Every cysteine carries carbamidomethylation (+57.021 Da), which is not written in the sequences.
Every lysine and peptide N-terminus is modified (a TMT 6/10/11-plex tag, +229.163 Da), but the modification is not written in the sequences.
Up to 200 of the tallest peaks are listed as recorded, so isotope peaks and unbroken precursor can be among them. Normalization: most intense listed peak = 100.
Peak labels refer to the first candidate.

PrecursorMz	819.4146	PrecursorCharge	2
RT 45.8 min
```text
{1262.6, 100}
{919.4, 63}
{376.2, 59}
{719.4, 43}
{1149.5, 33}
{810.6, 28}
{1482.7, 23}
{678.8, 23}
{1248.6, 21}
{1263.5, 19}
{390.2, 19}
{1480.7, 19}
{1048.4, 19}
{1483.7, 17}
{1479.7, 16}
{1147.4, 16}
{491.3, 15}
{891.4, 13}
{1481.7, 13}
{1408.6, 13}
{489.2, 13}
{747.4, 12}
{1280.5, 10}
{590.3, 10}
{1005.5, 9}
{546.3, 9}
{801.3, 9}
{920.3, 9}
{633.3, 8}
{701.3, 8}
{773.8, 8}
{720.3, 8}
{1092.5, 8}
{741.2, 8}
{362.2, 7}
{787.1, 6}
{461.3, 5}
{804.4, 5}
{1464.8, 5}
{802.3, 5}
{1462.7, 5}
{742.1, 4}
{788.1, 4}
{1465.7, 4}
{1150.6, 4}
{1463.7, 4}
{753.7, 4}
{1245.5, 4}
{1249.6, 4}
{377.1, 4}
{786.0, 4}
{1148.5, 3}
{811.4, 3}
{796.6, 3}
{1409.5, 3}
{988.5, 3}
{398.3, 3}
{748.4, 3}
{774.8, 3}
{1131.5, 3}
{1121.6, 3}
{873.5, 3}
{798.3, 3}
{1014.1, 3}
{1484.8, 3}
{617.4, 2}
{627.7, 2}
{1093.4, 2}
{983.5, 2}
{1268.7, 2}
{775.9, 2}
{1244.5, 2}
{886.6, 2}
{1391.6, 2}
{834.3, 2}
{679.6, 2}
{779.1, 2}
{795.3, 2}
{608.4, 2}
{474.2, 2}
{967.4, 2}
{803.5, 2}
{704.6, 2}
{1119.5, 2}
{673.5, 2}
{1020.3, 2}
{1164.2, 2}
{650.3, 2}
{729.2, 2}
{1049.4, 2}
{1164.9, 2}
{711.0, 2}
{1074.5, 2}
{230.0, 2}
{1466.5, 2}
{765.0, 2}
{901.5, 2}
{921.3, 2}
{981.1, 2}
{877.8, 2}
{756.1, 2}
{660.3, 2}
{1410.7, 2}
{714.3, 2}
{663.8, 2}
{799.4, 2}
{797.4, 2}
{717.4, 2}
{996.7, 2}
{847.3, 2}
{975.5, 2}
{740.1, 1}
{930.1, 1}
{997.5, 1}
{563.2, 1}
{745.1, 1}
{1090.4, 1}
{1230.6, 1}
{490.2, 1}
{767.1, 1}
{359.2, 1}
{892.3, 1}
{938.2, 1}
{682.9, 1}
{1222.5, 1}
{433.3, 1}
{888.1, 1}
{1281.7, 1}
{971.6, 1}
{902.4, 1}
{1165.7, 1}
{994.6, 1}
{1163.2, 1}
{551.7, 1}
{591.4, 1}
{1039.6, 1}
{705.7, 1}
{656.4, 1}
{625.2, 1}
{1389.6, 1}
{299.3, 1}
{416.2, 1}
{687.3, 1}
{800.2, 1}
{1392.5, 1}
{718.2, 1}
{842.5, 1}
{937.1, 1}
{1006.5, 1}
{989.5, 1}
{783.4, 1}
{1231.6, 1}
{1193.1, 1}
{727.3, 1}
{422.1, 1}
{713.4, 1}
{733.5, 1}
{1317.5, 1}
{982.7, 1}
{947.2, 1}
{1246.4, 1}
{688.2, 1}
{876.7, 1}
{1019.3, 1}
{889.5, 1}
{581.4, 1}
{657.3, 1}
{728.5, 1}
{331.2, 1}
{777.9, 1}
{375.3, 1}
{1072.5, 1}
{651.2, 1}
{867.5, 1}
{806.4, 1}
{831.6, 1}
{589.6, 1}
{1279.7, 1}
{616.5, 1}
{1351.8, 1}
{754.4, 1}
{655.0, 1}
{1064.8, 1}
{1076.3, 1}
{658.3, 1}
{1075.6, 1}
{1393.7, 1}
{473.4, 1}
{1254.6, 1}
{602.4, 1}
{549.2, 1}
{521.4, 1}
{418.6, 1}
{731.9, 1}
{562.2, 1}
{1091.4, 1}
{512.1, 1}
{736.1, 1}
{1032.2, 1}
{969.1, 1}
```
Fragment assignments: y1 +K (376.2); y2 +D (491.3); y3 +V (590.3); y4 +E (719.4); y5 +D (834.3); y6 +G (891.4); y7 +N (1005.5); y8 +S (1092.5); y9 +G (1149.5); y10 +V (1248.6); b1 +C (390.2); b2 +V (489.2); b3 +G (546.3); b4 +S (633.3); b5 +N (747.4); b6 +G (804.4); b7 +D (919.4); b8 +E (1048.4); b9 +V (1147.4); b10 +D (1262.6); y2-NH3 (474.2); y4-H2O (701.3); y6-H2O (873.5); y7-NH3 (988.5); y9-H2O (1131.5); b10-H2O (1244.5); b10-NH3 (1245.5); a1 (362.2); a2 (461.3); a9 (1119.5); precursor-H2O++ (810.6); y1 M+1 (377.1); b2 M+1 (490.2); y3 M+1 (591.4); y4 M+1 (720.3); b5 M+1 (748.4); y6 M+1 (892.3); b7 M+1 (920.3); y7-NH3 M+1 (989.5); y7 M+1 (1006.5); b8 M+1 (1049.4); y8 M+1 (1093.4); b9 M+1 (1148.5); y9 M+1 (1150.6); b10-NH3 M+1 (1246.4); y10 M+1 (1249.6); b10 M+1 (1263.5)
ID: CVGSNGDEVDK [99%]
Molecular formula: C61[13C]8H114N16[15N]2O25S
Error: +0.9 ppm
Matched intensity: 61%
From protein: ADAMTS-like protein 4 (Adamtsl4, Q80T21)
Taxon: Mus musculus
Order taken from the database: none

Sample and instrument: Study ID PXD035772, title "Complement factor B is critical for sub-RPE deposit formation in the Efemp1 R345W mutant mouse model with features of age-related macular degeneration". Organism of origin: Mus musculus. For digestion, trypsin was used. Spectra from Orbitrap Fusion Lumos, fragmentation method CID. MS2 resolution: low (0.5 m/z tolerance).